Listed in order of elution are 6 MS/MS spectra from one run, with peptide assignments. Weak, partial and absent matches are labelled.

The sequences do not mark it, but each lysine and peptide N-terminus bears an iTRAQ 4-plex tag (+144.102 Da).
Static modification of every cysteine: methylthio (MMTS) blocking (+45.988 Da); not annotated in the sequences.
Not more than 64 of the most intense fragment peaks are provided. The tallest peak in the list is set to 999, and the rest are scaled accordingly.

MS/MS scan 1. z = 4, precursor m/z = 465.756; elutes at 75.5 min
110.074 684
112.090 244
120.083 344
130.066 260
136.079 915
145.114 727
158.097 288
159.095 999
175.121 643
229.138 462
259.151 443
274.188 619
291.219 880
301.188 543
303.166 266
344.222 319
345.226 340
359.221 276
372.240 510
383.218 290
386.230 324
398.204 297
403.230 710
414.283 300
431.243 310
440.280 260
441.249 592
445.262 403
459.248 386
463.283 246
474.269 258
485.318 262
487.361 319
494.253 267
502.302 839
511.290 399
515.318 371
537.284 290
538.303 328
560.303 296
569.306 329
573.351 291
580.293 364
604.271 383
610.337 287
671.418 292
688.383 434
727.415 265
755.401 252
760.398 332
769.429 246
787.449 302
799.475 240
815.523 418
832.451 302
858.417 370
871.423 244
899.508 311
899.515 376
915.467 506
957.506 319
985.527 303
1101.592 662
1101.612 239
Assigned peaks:
175.121 → y1 +R
274.188 → y2 +V
403.230 → y3 +E
502.302 → y4 +V
688.383 → y5 +W
815.523 → b5
1101.612 → b8 +NGD
Leading candidate: VIKADNGDAWVEVR, probability 0.95

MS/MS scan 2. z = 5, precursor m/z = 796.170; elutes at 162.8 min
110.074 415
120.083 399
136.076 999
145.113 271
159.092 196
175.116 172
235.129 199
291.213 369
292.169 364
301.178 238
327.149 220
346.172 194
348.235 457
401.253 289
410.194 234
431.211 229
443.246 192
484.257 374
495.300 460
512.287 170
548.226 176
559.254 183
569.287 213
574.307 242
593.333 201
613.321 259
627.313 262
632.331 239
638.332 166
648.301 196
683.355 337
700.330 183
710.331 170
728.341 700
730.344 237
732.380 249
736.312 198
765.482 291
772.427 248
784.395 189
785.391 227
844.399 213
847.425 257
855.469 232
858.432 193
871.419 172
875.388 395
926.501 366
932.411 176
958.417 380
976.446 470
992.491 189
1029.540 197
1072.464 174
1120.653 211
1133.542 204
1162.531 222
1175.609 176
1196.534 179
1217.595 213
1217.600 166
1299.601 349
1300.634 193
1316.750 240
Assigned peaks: -
Leading candidate: not identified

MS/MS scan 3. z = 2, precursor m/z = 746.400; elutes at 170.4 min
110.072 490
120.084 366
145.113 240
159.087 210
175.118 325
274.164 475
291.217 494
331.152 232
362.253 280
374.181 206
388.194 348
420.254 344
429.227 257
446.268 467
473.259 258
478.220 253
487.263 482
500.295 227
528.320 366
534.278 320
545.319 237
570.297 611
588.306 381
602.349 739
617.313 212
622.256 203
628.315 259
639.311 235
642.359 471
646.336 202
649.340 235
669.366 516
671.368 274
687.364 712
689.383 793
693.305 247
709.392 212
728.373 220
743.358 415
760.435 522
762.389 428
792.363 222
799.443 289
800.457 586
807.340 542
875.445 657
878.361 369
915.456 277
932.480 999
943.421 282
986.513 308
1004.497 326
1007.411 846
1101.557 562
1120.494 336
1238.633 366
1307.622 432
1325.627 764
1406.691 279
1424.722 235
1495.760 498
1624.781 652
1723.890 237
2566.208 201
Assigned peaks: -
Leading candidate: unassigned

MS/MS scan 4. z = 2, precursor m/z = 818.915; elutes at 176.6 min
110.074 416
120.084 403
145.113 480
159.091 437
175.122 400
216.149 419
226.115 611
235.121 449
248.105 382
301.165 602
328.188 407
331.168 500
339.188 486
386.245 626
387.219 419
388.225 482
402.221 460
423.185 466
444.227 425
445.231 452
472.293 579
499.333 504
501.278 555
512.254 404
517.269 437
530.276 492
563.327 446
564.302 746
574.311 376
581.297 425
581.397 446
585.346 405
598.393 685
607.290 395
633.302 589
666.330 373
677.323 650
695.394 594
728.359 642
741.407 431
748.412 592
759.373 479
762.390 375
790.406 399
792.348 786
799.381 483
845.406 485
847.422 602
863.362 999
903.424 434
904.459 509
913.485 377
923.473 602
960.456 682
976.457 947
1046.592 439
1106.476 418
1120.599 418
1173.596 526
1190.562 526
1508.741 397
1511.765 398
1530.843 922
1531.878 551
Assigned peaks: -
Leading candidate: no confident match

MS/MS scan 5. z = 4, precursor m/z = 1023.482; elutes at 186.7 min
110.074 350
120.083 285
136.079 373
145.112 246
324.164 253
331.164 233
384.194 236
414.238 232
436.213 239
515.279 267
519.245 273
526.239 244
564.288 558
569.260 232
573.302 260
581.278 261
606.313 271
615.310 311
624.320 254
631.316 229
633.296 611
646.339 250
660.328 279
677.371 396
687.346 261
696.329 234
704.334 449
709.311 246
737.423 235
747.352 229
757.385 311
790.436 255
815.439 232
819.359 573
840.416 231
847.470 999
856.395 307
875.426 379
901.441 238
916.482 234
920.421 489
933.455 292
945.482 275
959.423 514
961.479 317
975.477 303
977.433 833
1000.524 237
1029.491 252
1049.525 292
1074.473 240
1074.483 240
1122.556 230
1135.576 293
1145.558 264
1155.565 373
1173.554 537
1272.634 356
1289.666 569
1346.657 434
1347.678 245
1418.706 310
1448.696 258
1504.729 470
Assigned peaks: -
Leading candidate: no peptide assigned

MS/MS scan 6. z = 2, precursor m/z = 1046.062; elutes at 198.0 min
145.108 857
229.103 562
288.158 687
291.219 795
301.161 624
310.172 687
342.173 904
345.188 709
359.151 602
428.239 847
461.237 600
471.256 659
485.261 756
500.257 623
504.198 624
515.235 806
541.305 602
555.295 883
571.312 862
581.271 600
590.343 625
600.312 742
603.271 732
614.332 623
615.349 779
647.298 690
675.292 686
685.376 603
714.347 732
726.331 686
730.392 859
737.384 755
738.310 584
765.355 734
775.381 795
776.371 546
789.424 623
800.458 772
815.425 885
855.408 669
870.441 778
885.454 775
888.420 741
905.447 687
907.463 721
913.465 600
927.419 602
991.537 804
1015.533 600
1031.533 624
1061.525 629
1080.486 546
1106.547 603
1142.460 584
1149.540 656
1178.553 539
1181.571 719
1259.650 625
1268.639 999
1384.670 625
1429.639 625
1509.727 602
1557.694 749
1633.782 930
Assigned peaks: -
Leading candidate: no peptide assigned

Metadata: Sample from Acidithiobacillus ferrooxidans ATCC 53993. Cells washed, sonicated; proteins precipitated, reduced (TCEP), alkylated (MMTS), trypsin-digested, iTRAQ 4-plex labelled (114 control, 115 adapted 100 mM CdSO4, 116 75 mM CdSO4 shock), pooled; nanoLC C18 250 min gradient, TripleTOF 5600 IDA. Proteins were cut into peptides with trypsin. MS/MS acquired on TripleTOF 5600.